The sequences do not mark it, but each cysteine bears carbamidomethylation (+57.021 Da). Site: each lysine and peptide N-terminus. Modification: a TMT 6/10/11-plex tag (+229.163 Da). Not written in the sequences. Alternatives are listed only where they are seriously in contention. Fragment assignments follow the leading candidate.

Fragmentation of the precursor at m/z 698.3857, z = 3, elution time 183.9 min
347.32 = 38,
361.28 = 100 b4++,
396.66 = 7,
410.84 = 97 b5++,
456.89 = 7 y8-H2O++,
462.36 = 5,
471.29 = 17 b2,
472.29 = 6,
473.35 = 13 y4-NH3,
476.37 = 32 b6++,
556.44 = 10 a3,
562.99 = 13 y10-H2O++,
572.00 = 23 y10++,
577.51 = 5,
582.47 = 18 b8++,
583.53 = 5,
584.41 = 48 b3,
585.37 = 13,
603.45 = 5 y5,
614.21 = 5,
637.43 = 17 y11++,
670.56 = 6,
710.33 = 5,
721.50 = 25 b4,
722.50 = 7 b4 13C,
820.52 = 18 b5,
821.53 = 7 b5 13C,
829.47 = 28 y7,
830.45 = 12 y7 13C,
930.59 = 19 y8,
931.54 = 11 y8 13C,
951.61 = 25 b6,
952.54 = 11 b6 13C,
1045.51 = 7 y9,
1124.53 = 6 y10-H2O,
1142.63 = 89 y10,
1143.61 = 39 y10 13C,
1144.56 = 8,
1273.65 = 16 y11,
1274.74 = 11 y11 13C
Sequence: IQIHVMPDTPEIMLAR
Conf.: confident
PTMs: only the fixed ones; Monoisotopic mass: 2092.1376 Da; Source protein: Nebulin (Neb, A0A571BF58); Organism: Mus musculus; Observed mass: 2092.135 Da

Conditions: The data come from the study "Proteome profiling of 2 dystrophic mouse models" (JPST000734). Sample organism: Mus musculus. Sample conditions: strain: C57BL/6 background; material: tibialis anterior muscle; health: mixed: healthy and Duchenne muscular dystrophy models; time: 16 weeks of age; multiplexed genotypes: wild type, mdx, mdx52 (3 mice each). Proteolytic enzyme: trypsin. MS2 spectra: CID, acquired on Q Exactive. Fragment tolerance: 0.5 m/z.